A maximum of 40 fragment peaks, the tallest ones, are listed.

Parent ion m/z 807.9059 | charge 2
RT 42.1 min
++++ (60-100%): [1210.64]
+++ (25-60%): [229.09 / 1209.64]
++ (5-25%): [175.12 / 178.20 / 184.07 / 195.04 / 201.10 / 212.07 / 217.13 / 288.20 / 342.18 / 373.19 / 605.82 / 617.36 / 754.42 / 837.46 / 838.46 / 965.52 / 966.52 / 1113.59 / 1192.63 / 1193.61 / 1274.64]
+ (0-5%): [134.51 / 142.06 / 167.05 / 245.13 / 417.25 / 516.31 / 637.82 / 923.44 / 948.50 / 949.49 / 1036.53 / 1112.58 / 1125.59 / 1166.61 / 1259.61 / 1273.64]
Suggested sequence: NNIPFQM(+15.99)HTVELR - high
Mods: oxidation on M7 | Calculated mass: 1613.7984 Da | Explained intensity: 45% | Bonds covered: 8 of 12 | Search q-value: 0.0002 | Species: Mus musculus | Neutral mass: 1613.797 Da
Fragment ions:
175.12 → y1 +R
288.20 → y2 +L
417.25 → y3 +E
516.31 → y4 +V
617.36 → y5 +T
754.42 → y6 +H
1273.64 → y10
229.09 → b2 +NN
342.18 → b3 +I
837.46 → y7-CH4SO
965.52 → y8-CH4SO
1112.58 → y9-CH4SO
1209.64 → y10-CH4SO
212.07 → b2-NH3
201.10 → a2
373.19 → PFQ internal

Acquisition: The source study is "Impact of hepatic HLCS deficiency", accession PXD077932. Material from Mus musculus was analysed. Sample details: run type: fraction series; material: liver; genotype: Hlcs floxed; time: 24 h fasted; tmt mix: eGFP-injected control and iCre-injected Hlcs liver knockout; fraction: 10. Enzyme: trypsin. Instrument: Orbitrap Fusion Lumos, HCD.